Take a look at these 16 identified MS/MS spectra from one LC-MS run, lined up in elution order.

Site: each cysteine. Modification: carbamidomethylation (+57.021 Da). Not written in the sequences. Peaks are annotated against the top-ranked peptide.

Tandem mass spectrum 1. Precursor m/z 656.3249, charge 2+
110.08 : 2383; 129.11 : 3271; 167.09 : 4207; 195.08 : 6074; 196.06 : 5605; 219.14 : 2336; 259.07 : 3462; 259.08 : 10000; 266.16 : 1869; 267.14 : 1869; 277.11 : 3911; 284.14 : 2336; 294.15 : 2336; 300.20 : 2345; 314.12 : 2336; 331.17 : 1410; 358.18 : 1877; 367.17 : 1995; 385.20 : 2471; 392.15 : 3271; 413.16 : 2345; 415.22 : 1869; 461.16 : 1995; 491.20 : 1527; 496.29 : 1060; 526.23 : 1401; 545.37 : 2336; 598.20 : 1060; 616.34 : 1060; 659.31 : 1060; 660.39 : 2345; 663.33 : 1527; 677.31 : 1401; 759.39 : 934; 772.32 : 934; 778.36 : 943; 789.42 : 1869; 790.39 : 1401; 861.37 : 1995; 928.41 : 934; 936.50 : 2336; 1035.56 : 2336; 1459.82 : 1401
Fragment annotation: 545.37 y5 | 660.39 y6 +D | 789.42 y7 +E | 936.50 y8 +F | 1035.56 y9 +V | 259.07 b2-H2O
Call: EM(ox)VFEDSVIVK (fairly confident, 90%)
Modifications: oxidation on M2 | Elemental formula: C58H94N12O20S | Calculated mass: 1310.6428 Da | Backbone bonds with an ion: 5 of 10 | Observed mass: 1310.635 Da

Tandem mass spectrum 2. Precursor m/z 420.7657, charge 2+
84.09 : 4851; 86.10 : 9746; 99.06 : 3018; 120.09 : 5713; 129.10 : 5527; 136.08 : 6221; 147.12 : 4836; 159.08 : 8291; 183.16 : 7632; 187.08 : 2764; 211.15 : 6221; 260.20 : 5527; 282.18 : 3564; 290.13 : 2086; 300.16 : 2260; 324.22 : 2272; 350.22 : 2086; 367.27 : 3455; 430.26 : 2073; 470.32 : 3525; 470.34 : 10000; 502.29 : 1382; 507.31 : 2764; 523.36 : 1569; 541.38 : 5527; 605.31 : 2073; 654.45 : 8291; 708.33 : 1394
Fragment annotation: 260.20 y2 +LK | 470.34 y4 +PL | 541.38 y5 +A | 654.45 y6 +L | 187.08 b2 +DA | 300.16 b3 +L | 129.10 y1-H2O | 159.08 a2
Call: DALAPLLK (confident, 99%)
Modifications: none | Elemental formula: C39H69N9O11 | Calculated mass: 839.5117 Da | Backbone bonds with an ion: 4 of 7 | Observed mass: 839.517 Da

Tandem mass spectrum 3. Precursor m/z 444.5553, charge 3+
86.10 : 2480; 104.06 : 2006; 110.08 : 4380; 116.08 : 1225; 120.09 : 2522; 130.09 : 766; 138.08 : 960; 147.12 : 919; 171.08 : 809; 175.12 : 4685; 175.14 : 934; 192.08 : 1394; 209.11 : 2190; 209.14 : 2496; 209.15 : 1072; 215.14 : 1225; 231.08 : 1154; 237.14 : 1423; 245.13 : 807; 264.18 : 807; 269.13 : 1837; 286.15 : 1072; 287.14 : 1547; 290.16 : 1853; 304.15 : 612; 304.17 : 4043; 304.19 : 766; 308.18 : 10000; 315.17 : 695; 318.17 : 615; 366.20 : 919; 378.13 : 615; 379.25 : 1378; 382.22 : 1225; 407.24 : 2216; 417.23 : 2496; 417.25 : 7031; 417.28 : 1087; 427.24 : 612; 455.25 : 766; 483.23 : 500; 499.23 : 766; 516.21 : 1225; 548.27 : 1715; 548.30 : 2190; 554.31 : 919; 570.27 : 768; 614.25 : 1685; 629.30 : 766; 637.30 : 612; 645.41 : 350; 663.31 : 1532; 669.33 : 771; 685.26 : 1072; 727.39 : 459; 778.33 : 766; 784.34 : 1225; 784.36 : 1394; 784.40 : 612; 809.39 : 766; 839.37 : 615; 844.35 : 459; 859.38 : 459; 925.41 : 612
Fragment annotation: 175.12 y1 +R | 304.17 y2 +E | 417.25 y3 +L | 548.30 y4 +M | 663.31 y5 +D | 778.33 y6 +D | 925.41 y7 +F | 308.18 b3 +VAH | 407.24 b4 +V | 554.31 b5 +F | 669.33 b6 +D | 784.36 b7 +D | 286.15 y2-H2O | 287.14 y2-NH3 | 290.16 b3-H2O | 570.27 b10-H2O++ | 379.25 a4 | 209.11 int AH | 209.14 int HV-CO | 237.14 int HV | 245.13 int ML | 378.13 int FDD | 499.23 int HVFD
Call: VAHVFDDMLER (confident, 99%)
Modifications: none | Elemental formula: C58H90N16O18S | Calculated mass: 1330.6340 Da | Backbone bonds with an ion: 8 of 10 | Observed mass: 1330.644 Da

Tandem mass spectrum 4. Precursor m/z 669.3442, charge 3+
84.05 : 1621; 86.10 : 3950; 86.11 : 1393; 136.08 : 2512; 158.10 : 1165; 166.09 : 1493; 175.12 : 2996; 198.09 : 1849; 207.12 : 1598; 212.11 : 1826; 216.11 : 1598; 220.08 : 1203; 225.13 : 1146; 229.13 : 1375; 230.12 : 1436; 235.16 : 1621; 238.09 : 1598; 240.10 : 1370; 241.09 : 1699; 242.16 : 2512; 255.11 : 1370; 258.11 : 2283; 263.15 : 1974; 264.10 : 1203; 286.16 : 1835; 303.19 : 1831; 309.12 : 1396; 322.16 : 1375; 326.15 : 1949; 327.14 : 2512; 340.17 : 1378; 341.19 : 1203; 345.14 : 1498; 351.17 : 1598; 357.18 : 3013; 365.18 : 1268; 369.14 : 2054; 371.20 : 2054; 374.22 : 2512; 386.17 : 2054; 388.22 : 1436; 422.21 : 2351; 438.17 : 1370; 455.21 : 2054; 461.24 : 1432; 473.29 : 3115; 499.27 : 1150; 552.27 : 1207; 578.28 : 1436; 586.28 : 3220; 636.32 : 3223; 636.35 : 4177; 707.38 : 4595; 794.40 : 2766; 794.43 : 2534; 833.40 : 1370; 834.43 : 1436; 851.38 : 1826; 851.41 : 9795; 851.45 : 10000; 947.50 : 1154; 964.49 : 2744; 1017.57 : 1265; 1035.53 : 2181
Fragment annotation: 175.12 y1 +R | 303.19 y3 +GA | 374.22 y4 +A | 473.29 y5 +V | 636.35 y6 +Y | 707.38 y7 +A | 794.43 y8 +S | 851.45 y9 +G | 964.49 y10 +L | 1035.53 y11 +A | 242.16 b2 +IQ | 371.20 b3 +E | 499.27 b4 +Q | 586.28 b5 +S | 158.10 y1-NH3 | 229.13 y2-NH3 | 286.16 y3-NH3 | 357.18 y4-NH3 | 833.40 y9-H2O | 834.43 y9-NH3 | 947.50 y10-NH3 | 1017.57 y11-H2O | 225.13 b2-NH3 | 230.12 int GTA | 240.10 int QE-H2O | 258.11 int QE | 327.14 int EQS-H2O | 345.14 int EQS | 386.17 int QEQ
Call: IQEQSLNGTALGSAYVAGAR (confident, 99%)
Modifications: none | Elemental formula: C85H140N26O30 | Calculated mass: 2005.0229 Da | Backbone bonds with an ion: 14 of 19 | Observed mass: 2005.011 Da

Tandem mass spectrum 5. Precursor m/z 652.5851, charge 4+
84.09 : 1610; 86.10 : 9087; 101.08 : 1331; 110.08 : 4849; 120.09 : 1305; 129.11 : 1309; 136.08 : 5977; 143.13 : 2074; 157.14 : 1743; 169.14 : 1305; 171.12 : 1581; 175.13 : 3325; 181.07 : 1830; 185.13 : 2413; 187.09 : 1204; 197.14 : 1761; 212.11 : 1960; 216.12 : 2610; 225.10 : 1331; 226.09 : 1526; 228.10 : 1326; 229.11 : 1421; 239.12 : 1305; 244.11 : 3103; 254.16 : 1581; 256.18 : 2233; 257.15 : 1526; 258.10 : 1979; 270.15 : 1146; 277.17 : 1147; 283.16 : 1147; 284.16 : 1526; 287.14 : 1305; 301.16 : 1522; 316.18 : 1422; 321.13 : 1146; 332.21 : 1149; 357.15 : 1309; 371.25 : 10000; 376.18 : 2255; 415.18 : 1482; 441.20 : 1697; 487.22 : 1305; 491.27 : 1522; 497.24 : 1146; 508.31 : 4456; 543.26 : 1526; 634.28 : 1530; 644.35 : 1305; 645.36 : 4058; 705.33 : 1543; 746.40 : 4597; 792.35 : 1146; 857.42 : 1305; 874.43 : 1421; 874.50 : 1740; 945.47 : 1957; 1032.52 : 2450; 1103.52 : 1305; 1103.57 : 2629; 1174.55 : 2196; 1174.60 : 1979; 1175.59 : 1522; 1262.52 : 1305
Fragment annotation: 371.25 y3 +PVR | 508.31 y4 +H | 645.36 y5 +H | 746.40 y6 +T | 945.47 y8 +AQ | 1032.52 y9 +S | 1103.57 y10 +A | 1174.60 y11 +A | 644.35 y12++ +I | 491.27 y14+++ +AI | 792.35 b8 | 256.18 y2-H2O | 257.15 y2-NH3 | 857.42 y7-NH3 | 258.10 int EAG | 1175.59 y11 13C
Call: GLYSNEAGLGSSAIIAASAQTHHPVR (fairly confident, 90%)
Modifications: none | Elemental formula: C112H179N35O37 | Calculated mass: 2606.3201 Da | Backbone bonds with an ion: 11 of 25 | Observed mass: 2606.311 Da

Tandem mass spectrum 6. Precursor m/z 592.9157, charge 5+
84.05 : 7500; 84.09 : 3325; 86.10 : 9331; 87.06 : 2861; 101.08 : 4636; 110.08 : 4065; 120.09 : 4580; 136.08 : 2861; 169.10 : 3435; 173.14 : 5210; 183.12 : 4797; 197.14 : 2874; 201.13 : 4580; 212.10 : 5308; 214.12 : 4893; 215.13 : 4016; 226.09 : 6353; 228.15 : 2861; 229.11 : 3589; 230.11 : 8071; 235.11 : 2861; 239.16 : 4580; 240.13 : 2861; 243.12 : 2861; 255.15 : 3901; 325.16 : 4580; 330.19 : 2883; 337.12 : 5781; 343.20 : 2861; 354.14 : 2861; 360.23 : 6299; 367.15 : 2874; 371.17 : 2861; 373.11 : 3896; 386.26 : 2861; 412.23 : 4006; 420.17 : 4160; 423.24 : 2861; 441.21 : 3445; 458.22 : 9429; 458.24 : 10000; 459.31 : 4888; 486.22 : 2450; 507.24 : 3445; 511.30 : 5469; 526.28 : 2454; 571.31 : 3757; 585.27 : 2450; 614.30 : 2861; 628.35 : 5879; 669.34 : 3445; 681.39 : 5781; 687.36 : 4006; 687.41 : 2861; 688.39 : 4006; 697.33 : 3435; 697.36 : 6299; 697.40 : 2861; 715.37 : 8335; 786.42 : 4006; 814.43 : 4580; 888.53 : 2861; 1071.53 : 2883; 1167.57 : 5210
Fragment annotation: 360.23 y3 +NVK | 688.39 y6 +TQV | 888.53 y8 +SI | 343.20 b3 +VRS | 458.24 b4 +D | 571.31 b5 +L | 628.35 b6 +G | 715.37 b7 +S | 814.43 b8 +V | 239.16 b2-NH3 | 441.21 b4-NH3 | 697.36 b7-H2O | 1167.57 b11-NH3 | 1071.53 b20-H2O++ | 687.36 a7 | 371.17 int QNQ
Call: VRSDLGSVQNQM(ox)ISTVNNISITQVNVK (fairly confident, 90%)
Modifications: oxidation on M12 | Elemental formula: C123H214N38O44S | Calculated mass: 2959.5397 Da | Backbone bonds with an ion: 9 of 26 | Observed mass: 2959.542 Da

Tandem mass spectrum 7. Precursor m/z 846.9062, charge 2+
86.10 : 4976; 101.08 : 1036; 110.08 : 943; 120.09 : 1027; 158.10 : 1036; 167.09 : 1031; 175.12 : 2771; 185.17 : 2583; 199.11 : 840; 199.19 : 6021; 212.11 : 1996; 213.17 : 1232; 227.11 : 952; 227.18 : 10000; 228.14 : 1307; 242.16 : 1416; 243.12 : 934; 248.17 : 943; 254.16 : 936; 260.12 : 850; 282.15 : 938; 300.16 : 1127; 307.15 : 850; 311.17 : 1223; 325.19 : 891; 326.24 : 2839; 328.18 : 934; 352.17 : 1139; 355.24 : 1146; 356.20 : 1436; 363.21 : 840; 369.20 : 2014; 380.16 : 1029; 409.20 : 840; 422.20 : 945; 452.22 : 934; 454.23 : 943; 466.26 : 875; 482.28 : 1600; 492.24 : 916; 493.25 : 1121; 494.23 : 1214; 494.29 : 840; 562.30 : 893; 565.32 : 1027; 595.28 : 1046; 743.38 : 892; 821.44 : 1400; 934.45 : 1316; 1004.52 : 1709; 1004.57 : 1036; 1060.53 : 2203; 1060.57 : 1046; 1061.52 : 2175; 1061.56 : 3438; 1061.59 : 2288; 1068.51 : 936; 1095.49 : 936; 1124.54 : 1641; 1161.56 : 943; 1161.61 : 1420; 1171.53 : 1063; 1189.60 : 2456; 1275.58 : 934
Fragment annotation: 248.17 y2 +TK | 494.23 y4 +MD | 1095.49 y10 | 242.16 b3 +IAG | 356.20 b4 +N | 454.23 y8-H2O++
Call: IAGNLEGITAMQMDTK (fairly confident, 90%)
Modifications: none | Elemental formula: C70H121N19O25S2 | Calculated mass: 1691.8222 Da | Backbone bonds with an ion: 5 of 15 | Observed mass: 1691.798 Da

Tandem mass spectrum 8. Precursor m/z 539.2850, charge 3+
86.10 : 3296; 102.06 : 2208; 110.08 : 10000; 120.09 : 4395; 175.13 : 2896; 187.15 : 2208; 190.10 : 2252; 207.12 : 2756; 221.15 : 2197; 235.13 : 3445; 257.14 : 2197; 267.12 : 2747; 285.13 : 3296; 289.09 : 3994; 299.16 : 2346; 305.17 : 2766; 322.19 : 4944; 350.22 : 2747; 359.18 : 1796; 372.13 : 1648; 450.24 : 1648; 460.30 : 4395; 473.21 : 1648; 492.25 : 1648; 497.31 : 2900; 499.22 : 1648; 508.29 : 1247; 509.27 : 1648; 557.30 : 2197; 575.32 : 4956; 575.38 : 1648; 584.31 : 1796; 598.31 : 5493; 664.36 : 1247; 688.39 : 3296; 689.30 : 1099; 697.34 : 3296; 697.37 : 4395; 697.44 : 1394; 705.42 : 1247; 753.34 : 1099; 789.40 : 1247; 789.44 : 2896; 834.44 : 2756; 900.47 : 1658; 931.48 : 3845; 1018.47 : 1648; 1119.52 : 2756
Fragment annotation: 175.13 y1 +R | 322.19 y2 +F | 598.31 y4 +FE | 697.37 y5 +V | 834.44 y6 +H | 931.48 y7 +P | 350.22 b3 +VLH | 305.17 y2-NH3
Call: VLHFTSPHVFEFR (confident, 99%)
Modifications: none | Elemental formula: C78H110N20O18 | Calculated mass: 1614.8307 Da | Backbone bonds with an ion: 7 of 12 | Observed mass: 1614.833 Da

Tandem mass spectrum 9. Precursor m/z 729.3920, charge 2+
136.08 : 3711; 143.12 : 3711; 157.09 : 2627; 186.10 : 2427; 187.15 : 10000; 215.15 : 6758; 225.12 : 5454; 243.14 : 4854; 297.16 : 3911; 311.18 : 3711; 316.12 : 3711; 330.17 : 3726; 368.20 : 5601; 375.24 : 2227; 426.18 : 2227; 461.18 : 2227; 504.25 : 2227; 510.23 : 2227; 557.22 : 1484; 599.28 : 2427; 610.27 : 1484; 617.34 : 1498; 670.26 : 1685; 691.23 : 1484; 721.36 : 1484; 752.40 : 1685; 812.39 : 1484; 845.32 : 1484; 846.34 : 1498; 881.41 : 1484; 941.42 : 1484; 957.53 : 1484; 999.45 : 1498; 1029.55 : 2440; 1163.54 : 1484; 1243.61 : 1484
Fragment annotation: 375.24 y3 +LDK | 504.25 y4 +E | 617.34 y5 +I | 1029.55 y10 | 1243.61 y12 +DV | 330.17 b3 +TLD | 187.15 a2
Call: TLDVAGNGIIELDK (fairly confident, 90%)
Modifications: none | Elemental formula: C63H108N16O23 | Calculated mass: 1456.7773 Da | Backbone bonds with an ion: 6 of 13 | Observed mass: 1456.769 Da

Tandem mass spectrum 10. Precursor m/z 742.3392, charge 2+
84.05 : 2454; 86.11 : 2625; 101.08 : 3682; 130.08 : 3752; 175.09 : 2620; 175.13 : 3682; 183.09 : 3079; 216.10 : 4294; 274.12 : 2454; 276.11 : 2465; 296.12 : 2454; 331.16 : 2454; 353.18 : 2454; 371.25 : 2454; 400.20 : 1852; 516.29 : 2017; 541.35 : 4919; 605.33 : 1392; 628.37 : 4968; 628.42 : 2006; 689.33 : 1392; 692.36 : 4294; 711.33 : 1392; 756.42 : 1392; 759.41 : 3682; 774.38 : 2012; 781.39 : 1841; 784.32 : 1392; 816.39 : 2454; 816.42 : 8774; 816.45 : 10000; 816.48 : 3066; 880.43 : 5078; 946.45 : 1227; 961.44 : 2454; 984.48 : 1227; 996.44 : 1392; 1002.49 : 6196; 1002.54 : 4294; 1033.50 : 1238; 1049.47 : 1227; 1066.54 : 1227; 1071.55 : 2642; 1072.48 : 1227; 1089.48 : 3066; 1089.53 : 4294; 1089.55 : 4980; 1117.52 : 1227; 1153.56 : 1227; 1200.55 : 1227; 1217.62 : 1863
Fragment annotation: 605.33 y5 | 692.36 y6 +S | 880.43 y8 +GM | 1066.54 y9 +W | 1153.56 y10 +S | 1049.47 b10 | 541.35 y5-CH4SO | 628.37 y6-CH4SO | 759.41 y7-CH4SO | 816.45 y8-CH4SO | 1089.55 y10-CH4SO | 1217.62 y11-CH4SO | 175.09 a2
Call: MAQSWGMSGIM(ox)LR (fairly confident, 90%)
Modifications: oxidation on M11 | Elemental formula: C62H102N18O18S3 | Calculated mass: 1482.6782 Da | Backbone bonds with an ion: 6 of 12 | Observed mass: 1482.664 Da

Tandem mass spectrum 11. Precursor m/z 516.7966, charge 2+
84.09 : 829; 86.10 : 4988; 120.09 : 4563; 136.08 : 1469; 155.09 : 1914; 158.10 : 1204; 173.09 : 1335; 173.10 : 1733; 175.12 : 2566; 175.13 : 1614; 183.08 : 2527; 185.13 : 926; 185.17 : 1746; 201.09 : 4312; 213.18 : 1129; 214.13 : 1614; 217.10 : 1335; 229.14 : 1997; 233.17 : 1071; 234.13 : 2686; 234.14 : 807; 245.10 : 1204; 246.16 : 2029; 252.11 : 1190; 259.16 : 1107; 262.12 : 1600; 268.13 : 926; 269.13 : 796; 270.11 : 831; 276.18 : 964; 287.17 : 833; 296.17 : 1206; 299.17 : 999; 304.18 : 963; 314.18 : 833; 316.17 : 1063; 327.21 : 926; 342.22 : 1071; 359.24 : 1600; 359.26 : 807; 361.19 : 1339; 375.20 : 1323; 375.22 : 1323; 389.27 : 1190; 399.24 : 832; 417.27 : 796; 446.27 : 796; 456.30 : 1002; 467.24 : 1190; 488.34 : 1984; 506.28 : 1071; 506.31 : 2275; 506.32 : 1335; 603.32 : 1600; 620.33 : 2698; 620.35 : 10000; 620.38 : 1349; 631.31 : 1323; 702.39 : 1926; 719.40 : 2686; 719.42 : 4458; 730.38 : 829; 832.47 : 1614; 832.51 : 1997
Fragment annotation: 175.12 y1 +R | 246.16 y2 +A | 359.24 y3 +L | 506.31 y4 +F | 620.35 y5 +N | 719.42 y6 +V | 832.51 y7 +L | 201.09 b2 +EA | 314.18 b3 +L | 158.10 y1-NH3 | 342.22 y3-NH3 | 603.32 y5-NH3 | 702.39 y6-NH3 | 183.08 b2-H2O | 296.17 b3-H2O | 173.09 a2 | 327.21 int LVN | 361.19 int VNF | 375.20 int NFL
Call: EALVNFLAR (confident, 99%)
Modifications: none | Elemental formula: C47H77N13O13 | Calculated mass: 1031.5764 Da | Backbone bonds with an ion: 7 of 8 | Observed mass: 1031.579 Da

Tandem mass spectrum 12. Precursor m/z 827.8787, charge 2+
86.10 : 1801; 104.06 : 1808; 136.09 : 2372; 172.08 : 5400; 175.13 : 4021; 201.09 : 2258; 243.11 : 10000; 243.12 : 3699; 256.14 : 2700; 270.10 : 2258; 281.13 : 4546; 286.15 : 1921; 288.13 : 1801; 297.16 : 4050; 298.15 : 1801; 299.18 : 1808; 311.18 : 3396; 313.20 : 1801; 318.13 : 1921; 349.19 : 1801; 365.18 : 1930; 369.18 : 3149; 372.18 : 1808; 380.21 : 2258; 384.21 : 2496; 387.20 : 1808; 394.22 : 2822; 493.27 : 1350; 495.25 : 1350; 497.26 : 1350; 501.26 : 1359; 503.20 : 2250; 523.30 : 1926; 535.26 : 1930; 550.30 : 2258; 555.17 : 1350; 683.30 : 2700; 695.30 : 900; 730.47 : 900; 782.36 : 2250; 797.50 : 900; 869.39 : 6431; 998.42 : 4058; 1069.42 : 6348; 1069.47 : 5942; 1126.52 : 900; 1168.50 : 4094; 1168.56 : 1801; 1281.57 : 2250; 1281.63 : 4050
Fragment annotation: 683.30 y5 | 782.36 y6 +V | 869.39 y7 +S | 998.42 y8 +E | 1069.47 y9 +A | 535.26 y9++ | 1168.56 y10 +V | 1281.63 y11 +L | 243.11 b3 +GNA | 318.13 y2-NH3 | 503.20 y4-NH3
Call: GNAMLVAESVYNACR (confident, 99%)
Modifications: only the fixed ones | Elemental formula: C68H111N21O23S2 | Calculated mass: 1653.7603 Da | Backbone bonds with an ion: 8 of 14 | Observed mass: 1653.743 Da

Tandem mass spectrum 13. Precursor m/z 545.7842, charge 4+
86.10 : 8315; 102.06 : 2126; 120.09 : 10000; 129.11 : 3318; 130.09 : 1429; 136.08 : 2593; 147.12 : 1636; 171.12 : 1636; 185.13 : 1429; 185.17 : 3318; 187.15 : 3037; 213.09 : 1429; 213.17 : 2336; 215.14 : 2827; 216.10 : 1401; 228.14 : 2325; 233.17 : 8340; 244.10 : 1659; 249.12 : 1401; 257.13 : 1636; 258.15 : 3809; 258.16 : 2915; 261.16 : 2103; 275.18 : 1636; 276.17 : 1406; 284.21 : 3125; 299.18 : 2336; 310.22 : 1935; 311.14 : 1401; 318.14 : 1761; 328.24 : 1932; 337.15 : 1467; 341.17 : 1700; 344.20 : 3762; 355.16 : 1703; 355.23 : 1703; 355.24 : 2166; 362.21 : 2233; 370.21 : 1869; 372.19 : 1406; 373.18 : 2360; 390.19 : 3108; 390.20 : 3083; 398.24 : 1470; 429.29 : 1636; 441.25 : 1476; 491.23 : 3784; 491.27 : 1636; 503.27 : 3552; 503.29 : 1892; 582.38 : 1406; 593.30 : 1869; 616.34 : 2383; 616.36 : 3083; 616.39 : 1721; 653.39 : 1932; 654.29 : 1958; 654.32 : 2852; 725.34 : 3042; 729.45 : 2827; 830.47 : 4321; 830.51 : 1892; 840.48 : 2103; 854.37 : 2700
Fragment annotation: 275.18 y2 +QK | 390.20 y3 +D | 491.23 y4 +T | 654.32 y5 +Y | 725.34 y6 +A | 854.37 y7 +E | 355.23 b4 | 582.38 b6 +IN | 653.39 b7 +A | 130.09 y1-NH3 | 258.15 y2-NH3 | 372.19 y3-H2O | 373.18 y3-NH3 | 185.17 a2 | 370.21 int AAIN | 398.24 int INAV
Call: LVAAINAVTSETGVEAYTDQK (fairly confident, 90%)
Modifications: none | Elemental formula: C94H154N24O35 | Calculated mass: 2179.1008 Da | Backbone bonds with an ion: 9 of 20 | Observed mass: 2179.108 Da

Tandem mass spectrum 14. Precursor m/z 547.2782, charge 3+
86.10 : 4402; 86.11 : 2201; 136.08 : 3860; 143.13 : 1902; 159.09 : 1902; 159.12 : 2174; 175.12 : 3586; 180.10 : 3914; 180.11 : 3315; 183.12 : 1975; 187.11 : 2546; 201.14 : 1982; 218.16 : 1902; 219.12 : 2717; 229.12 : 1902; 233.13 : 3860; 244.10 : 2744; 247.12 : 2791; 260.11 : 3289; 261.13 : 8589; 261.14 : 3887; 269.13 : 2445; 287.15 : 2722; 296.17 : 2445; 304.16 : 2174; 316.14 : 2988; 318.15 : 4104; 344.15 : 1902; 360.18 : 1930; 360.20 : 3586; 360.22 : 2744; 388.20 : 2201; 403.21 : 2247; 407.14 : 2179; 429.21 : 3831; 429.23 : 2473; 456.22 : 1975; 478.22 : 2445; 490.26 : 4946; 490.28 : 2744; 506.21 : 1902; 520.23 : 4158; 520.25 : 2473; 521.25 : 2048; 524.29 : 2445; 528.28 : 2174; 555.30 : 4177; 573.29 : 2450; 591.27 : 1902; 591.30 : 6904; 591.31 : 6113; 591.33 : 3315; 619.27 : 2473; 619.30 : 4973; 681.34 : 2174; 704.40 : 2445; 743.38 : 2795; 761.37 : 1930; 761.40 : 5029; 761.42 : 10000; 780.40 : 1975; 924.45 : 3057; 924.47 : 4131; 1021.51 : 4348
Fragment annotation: 175.12 y1 +R | 304.16 y2 +E | 490.26 y4 +SV | 591.31 y5 +T | 296.17 y5++ | 704.40 y6 +L | 761.42 y7 +G | 924.47 y8 +Y | 1021.51 y9 +P | 261.13 b2 +IM(ox) | 360.20 b3 +V | 520.23 b4 +C | 619.30 b5 +V | 573.29 y5-H2O | 287.15 y5-H2O++ | 743.38 y7-H2O | 681.34 y12-H2O++ | 555.30 b5-CH4SO | 233.13 a2 | 591.30 a5 | 318.15 int PYG | 407.14 int M(ox)VC | 506.21 int M(ox)VCV
Call: IM(ox)VCVPYGLTSVER (confident, 99%)
Modifications: oxidation on M2 | Elemental formula: C71H118N18O22S2 | Calculated mass: 1638.8110 Da | Backbone bonds with an ion: 11 of 13 | Observed mass: 1638.813 Da

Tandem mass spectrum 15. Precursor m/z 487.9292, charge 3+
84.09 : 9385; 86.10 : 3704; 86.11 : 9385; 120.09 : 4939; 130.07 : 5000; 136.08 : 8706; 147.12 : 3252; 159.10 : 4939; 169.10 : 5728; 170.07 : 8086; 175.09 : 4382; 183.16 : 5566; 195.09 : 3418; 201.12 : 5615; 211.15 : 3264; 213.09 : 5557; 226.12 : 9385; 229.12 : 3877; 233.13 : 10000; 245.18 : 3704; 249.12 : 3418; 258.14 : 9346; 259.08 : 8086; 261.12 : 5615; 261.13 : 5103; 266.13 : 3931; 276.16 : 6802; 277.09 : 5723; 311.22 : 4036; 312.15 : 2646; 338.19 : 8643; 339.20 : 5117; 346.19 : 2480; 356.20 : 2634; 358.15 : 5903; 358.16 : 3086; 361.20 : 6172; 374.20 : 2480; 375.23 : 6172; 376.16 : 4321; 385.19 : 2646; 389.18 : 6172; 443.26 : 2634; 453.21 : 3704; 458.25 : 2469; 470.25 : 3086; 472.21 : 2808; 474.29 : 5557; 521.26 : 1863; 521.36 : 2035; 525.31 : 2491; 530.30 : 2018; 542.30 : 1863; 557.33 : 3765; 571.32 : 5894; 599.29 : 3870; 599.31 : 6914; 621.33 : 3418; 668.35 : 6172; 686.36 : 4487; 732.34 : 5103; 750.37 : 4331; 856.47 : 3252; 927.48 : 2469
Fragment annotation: 276.16 y2 +EK | 375.23 y3 +V | 474.29 y4 +V | 621.33 y5 +M(ox) | 750.37 y6 +E | 261.12 b2 +YP | 374.20 b3 +I | 542.30 b5 +PA | 599.31 b6 +G | 258.14 y2-H2O | 130.07 y2-NH3++ | 557.33 y5-CH4SO | 732.34 y6-H2O | 856.47 y8-CH4SO | 356.20 b3-H2O | 233.13 a2 | 571.32 a6 | 226.12 int PAG | 339.20 int IPAG | 346.19 int M(ox)VV
Call: YPIPAGIEM(ox)VVEK (confident, 99%)
Modifications: oxidation on M9 | Elemental formula: C67H108N14O20S | Calculated mass: 1460.7585 Da | Backbone bonds with an ion: 9 of 12 | Observed mass: 1460.766 Da

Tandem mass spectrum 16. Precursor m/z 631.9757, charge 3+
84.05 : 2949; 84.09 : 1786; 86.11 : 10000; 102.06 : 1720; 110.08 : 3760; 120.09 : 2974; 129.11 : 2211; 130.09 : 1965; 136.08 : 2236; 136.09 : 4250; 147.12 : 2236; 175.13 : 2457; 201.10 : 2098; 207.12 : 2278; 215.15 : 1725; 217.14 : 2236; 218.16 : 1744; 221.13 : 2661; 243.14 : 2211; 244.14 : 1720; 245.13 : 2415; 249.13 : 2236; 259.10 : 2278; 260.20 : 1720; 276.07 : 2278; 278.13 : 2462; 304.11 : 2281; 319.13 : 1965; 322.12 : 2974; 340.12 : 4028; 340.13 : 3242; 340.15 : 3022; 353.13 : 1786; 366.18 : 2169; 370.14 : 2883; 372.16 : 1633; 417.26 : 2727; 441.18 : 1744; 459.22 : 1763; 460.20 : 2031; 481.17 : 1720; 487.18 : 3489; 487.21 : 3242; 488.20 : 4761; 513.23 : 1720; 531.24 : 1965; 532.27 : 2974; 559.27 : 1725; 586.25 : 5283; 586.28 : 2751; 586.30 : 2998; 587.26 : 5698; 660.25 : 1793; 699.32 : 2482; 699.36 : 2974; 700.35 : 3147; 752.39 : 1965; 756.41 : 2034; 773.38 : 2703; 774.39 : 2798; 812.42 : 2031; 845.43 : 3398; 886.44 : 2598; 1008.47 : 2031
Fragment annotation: 532.27 y4 | 774.39 y6 +EI | 845.43 y7 +A | 1008.47 y8 +Y | 531.24 b5 | 773.38 b7 +EI | 886.44 b8 +L | 513.23 b5-H2O | 322.12 b6-NH3++ | 129.11 imm. R | 136.08 imm. Y
Call: ASDKEEILYAEIDLER (fairly confident, 90%)
Modifications: none | Elemental formula: C82H132N20O31 | Calculated mass: 1892.9367 Da | Backbone bonds with an ion: 6 of 15 | Observed mass: 1892.905 Da

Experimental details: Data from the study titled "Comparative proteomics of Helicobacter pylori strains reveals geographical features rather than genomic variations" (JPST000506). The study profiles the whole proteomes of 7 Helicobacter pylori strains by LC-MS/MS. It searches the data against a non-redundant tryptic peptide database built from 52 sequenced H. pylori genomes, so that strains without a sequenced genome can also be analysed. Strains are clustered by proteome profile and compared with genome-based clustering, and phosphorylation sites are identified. Recorded for this sample: organism: Helicobacter pylori. The peptides come from proteins digested with trypsin.